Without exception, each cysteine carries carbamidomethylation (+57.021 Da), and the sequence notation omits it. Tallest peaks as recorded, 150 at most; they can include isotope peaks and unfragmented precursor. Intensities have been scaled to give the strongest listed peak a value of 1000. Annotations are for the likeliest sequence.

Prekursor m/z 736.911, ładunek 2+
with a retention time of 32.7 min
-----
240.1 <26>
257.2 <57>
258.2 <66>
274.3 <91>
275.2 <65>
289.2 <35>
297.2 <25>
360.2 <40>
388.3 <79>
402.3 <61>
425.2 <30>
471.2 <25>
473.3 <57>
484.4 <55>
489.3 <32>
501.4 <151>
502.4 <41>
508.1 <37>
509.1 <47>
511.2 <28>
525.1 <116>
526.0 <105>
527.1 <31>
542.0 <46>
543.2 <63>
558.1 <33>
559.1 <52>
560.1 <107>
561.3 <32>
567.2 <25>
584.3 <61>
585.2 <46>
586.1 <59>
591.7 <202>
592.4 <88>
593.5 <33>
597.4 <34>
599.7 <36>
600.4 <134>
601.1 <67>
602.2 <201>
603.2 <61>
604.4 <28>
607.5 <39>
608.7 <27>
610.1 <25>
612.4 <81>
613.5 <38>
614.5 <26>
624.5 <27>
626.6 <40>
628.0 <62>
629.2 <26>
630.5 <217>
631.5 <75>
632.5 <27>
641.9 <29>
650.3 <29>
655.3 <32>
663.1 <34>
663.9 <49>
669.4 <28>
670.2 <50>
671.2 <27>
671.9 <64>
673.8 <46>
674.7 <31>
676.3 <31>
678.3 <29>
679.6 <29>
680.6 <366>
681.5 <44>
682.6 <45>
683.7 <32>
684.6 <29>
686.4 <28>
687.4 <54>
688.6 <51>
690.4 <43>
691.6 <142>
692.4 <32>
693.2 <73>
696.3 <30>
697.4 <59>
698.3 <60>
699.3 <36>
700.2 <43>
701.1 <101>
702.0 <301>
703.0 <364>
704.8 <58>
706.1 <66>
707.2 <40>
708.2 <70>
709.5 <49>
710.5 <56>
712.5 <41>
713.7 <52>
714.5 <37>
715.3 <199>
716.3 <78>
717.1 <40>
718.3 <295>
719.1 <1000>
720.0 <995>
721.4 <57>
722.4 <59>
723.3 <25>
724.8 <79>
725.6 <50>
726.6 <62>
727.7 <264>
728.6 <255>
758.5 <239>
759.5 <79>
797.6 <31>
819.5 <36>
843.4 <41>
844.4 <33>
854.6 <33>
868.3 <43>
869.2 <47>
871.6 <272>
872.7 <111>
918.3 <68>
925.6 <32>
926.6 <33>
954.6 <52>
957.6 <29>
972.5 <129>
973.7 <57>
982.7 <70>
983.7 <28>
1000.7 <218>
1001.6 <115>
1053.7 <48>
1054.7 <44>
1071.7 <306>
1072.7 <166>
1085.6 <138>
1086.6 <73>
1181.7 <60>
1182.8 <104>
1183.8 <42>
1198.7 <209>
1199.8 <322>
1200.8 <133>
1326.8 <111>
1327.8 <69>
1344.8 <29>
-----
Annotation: 258.2 [y2-NH3]; 274.3 [b2]; 388.3 [y3]; 402.3 [b3]; 473.3 [b4]; 484.4 [y4-NH3]; 501.4 [y4]; 502.4 [y4 M+1]; 584.3 [b5-H2O]; 602.2 [b5]; 603.2 [b5 M+1]; 612.4 [y5-H2O]; 630.5 [y5]; 631.5 [y5 M+1]; 680.6 [y11^2]; 697.4 [b6-H2O]; 715.3 [b6]; 716.3 [b6 M+1]; 758.5 [y6]; 759.5 [y6 M+1]; 854.6 [y7-NH3]; 871.6 [y7]; 872.7 [y7 M+1]; 954.6 [b8-H2O]; 972.5 [b8]; 973.7 [b8 M+1]; 1000.7 [y8]; 1001.6 [y8 M+1]; 1053.7 [y9-H2O]; 1071.7 [y9]; 1072.7 [y9 M+1]; 1085.6 [b9]; 1086.6 [b9 M+1]; 1182.8 [y10-NH3]; 1183.8 [y10-NH3 M+1]; 1198.7 [b10]; 1199.8 [y10]; 1200.8 [y10 M+1]; 1326.8 [b11]; 1327.8 [b11 M+1]
Sequences that fit:
1. LCQAELKELLQK [firm, 99%]
Mods: only the fixed ones
Molecular formula: C64H113N17O20S
Calculated monoisotopic mass: 1471.8069 Da
Bonds covered: 11 of 11
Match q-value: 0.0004
From protein: Protein S100-A3 (S100A3, P33764)
Order not fixed by the main ion series: none

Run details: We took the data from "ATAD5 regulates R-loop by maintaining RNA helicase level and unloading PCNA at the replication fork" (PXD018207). Derived from Homo sapiens. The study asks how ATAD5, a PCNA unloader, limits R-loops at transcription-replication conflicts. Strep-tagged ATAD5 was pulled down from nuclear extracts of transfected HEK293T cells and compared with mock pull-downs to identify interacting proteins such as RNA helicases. Experimental condition: strain: HEK293T; material: nuclear extract; extract: Strep-Tactin pull-down. The proteins were cleaved with trypsin. The spectra come from Orbitrap Fusion Lumos, and fragmentation was by CID. Expect fragment mass errors of up to 0.5 m/z.